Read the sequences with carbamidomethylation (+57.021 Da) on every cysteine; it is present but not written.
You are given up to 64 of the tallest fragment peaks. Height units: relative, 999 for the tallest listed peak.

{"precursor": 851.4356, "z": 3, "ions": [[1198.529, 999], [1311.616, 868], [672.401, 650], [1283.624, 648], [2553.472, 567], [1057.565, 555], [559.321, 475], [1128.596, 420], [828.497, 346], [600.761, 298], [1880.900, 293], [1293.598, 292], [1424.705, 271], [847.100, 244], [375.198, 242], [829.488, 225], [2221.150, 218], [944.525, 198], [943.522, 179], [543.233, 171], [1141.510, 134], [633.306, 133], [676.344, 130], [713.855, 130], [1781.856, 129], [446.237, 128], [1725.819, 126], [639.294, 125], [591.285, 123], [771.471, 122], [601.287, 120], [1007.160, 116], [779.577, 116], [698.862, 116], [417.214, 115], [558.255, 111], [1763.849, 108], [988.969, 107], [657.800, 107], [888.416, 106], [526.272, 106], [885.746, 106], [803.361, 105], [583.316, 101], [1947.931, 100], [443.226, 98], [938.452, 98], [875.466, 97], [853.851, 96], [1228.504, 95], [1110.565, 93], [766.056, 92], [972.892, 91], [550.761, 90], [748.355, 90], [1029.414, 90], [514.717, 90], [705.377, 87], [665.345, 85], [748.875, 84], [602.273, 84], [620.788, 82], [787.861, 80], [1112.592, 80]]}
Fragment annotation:
- y3, 375.198
- y4, 446.237
- b10(2+), 514.717
- y5, 559.321
- b6, 639.294
- y6, 672.401
- y7, 771.471
- y8, 828.497
- y9, 943.522
- y9 iso1, 944.525
- b20-NH3(2+), 988.969
- y10, 1057.565
- y11, 1128.596
- b11, 1141.510
- b12, 1198.529
- a13, 1283.624
- b13-H2O, 1293.598
- b13, 1311.616
- b14, 1424.705
- b18, 1781.856
- b19, 1880.900
- y22, 2221.150
Ranked matches:
1) MEAIGHAGTCLGILANDGVLLAAER | very strong
Modifications: only the fixed ones; Theoretical neutral mass: 2551.2887 Da; Intensity explained: 59%; Bonds covered: 15 of 24; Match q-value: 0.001; From protein: Proteasome subunit alpha type-4 (Psma4, Q9R1P0); Residues: 25-49; Precursor neutral mass: 2551.285 Da; Residues the ladder does not order: M1-A3, I4-H6, A7-C10, A23-R25

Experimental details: The biological material was derived from Mus musculus. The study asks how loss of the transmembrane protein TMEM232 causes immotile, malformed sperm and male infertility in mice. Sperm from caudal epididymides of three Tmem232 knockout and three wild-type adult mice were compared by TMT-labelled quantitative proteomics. Recorded for this sample: material: sperm from caudal epididymis; time: 8 weeks old; multiplexed genotypes: Tmem232 knockout and wild type. The digest was prepared with trypsin. MS used: timsTOF Pro. The peak lists were processed by MaxQuant, which moves fragments of known charge to their 1+ m/z.